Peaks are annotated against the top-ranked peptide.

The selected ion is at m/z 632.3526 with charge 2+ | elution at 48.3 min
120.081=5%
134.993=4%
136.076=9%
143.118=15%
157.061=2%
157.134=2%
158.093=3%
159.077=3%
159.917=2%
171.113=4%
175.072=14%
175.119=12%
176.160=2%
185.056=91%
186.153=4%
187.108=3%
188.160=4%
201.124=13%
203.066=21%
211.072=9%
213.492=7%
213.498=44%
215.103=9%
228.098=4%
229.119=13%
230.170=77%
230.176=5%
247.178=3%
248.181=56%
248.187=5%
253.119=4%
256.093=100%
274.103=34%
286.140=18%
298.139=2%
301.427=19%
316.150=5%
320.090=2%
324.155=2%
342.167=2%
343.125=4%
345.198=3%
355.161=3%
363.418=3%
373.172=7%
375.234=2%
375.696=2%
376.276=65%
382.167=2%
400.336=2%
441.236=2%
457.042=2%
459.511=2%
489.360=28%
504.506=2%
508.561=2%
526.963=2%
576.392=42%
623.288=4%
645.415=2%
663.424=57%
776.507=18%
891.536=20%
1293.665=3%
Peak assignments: 376.276 [y1] | 489.360 [y2] | 576.392 [y3] | 663.424 [y4] | 776.507 [y5] | 891.536 [y6] | 203.066 [b2] | 274.103 [b3] | 373.172 [b4] | 645.415 [y4-H2O] | 185.056 [b2-H2O] | 256.093 [b3-H2O] | 355.161 [b4-H2O] | 175.072 [a2] | 143.118 [AV-CO internal] | 159.077 [SA internal] | 171.113 [AV internal] | 187.108 [VD-CO internal] | 201.124 [LS internal] | 215.103 [VD internal] | 229.119 [DL internal] | 286.140 [AVD internal] | 298.139 [DLS-H2O internal] | 316.150 [DLS internal] | 230.170 [intact tag]
Proposed peptides:
1) DSAVDLSSLK[TMT6plex], 99%
Modifications: a TMT 6/10/11-plex tag on K10; Calculated mass: 1262.6921 Da; Bond coverage: 8 of 9; Protein match: Protein bassoon (Bsn, O88737); Position in protein: 2016-2025; Taxon: Mus musculus; Observed mass: 1262.691 Da

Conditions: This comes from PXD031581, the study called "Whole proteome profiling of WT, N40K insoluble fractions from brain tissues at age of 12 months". The specimen is from Mus musculus. Experimental condition: run type: fraction series; material: hippocampus; time: 12 months of age; extract: RIPA-insoluble fraction (8 M urea, 2% SDS); tmt mix: wild type and N40K transgenic; fraction: 32. The peptides result from digestion with trypsin. Note that the data were acquired on Q Exactive HF with HCD fragmentation.